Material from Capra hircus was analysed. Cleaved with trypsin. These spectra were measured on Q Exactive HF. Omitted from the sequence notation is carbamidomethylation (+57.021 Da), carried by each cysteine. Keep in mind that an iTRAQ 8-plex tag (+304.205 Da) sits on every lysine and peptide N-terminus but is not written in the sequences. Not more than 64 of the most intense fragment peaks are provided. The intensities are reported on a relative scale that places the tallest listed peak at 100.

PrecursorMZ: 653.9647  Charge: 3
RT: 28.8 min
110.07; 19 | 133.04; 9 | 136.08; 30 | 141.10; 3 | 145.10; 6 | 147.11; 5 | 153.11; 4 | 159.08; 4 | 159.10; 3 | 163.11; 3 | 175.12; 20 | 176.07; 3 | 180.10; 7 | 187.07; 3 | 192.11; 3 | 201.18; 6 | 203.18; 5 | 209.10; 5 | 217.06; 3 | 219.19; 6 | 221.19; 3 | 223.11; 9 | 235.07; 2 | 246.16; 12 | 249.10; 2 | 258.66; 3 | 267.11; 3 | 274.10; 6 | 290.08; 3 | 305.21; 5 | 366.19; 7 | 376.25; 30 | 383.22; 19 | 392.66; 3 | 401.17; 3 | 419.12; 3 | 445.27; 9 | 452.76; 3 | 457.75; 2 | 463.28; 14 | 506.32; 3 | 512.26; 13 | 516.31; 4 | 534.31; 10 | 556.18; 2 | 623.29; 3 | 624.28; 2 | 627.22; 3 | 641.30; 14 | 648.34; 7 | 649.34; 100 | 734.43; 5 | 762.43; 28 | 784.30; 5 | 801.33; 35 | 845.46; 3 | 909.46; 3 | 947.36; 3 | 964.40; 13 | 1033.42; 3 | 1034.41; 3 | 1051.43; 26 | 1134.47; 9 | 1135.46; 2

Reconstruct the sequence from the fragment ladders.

Precursor (3+) at m/z 653.9647: neutral mass 1958.872 Da.

The y-ion series, read from the C-terminus, with a start of 19.018 (water plus a proton):
y1 175.12: +156.10 = R
y2 246.16: +71.04 = A
y3 383.22: +137.06 = H
y4 512.26: +129.04 = E
y5 641.30: +129.04 = E
y6 801.33: +160.03 = C(+57.02)
y7 964.40: +163.07 = Y
y8 1051.43: +87.03 = S
The whole peptide (MH+) lies 908.45 above the last y ion, matching an open gap

The b series goes from the N-terminus, and its starting value is a proton (1.007):
b1 376.25: +375.24 = A with the terminal +304.21
b2 463.28: +87.03 = S
b3 534.31: +71.03 = A
b4 649.34: +115.03 = D
b5 762.43: +113.09 = L/I
b6 909.46: +147.03 = M(+15.99)

Match = ASADLM[+15.9949]SYCEEHAR, mass (calc.) = 1958.877 Da. The masses do not tell L from I, so that choice is not read from the ladders.

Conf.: secure
Fragment ions: b4 = 649.34, y6 = 801.33, b1 = 376.25, Imm-Y = 136.08, b5 = 762.43, y8 = 1051.43, y1 = 175.12, Imm-H = 110.07, y3 = 383.22, y5 = 641.30, b2 = 463.28, y4 = 512.26, y7 = 964.40, y2 = 246.16, b3 = 534.31, b2-H2O = 445.27, Imm-C(cam) = 133.04, y3-NH3 = 366.19, int(SAD) = 274.10, int(HA) = 209.10, y6-NH3 = 784.30, a5 = 734.43, cleaved tag = 305.21, b3-H2O = 516.31, int(SA) = 159.08, y6++ = 401.17, y3++ = 192.11, y8-NH3 = 1034.41, int(EH) = 267.11, y5-H2O = 623.29, a3 = 506.32, b6 = 909.46, int(M[+15.9949]S-H2O) = 217.06, int(AD) = 187.07, int(CE) = 290.08, y6-NH3++ = 392.66, int(CEE) = 419.12, y8-H2O = 1033.42, y7-NH3 = 947.36, y5-NH3 = 624.28, int(M[+15.9949]S) = 235.07, int(EH-H2O) = 249.10, int(CEEH) = 556.18